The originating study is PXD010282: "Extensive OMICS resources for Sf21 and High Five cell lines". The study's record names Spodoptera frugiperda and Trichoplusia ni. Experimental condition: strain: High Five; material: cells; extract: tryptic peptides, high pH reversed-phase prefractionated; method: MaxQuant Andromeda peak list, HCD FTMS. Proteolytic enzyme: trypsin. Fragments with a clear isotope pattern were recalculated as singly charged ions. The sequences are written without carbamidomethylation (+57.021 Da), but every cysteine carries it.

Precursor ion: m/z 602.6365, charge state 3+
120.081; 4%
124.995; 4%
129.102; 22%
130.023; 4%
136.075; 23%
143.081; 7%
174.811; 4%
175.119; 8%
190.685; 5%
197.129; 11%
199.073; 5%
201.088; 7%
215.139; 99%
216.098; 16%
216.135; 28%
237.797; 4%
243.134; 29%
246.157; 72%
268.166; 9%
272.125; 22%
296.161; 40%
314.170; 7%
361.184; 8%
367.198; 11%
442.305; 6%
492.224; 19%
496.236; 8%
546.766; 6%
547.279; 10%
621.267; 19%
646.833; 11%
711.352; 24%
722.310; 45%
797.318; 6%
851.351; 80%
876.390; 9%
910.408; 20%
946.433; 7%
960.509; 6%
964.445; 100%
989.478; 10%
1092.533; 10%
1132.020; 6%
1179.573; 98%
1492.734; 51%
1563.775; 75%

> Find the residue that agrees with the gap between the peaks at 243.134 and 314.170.
The observed gap, 71.036, agrees with the residue mass of alanine (A), 71.037.

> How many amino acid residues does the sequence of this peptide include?
Number of residues: 16.

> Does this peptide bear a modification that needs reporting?
None to report.

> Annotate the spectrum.
- 175.119: y1
- 246.157: y2
- 361.184: y3
- 492.224: y4
- 621.267: y5
- 722.310: y6
- 851.351: y7
- 964.445: y8
- 1092.533: y9
- 546.766: y9^2
- 1179.573: y10
- 646.833: y11^2
- 711.352: y12^2
- 1492.734: y13
- 1563.775: y14
- 243.134: b2
- 314.170: b3
- 946.433: y8-H2O
- 296.161: b3-H2O
- 367.198: b4-H2O
- 496.236: b5-H2O
- 215.139: a2
- 143.081: internal AA
- 201.088: internal AE
- 216.135: internal SK
- 272.125: internal AAE
- 442.305: internal ISKL

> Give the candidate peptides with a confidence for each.
ELAAEISKLETEMDAR
Reliability: almost certain

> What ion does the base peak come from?
The annotation at m/z 964.445 is y8, which stands for the last 8 residues (LETEMDAR), charge 1+.

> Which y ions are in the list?
y1, y2, y3, y4, y5, y6, y7, y8, y9, y10, y11, y12, y13 and y14.

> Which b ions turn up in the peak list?
b2 and b3.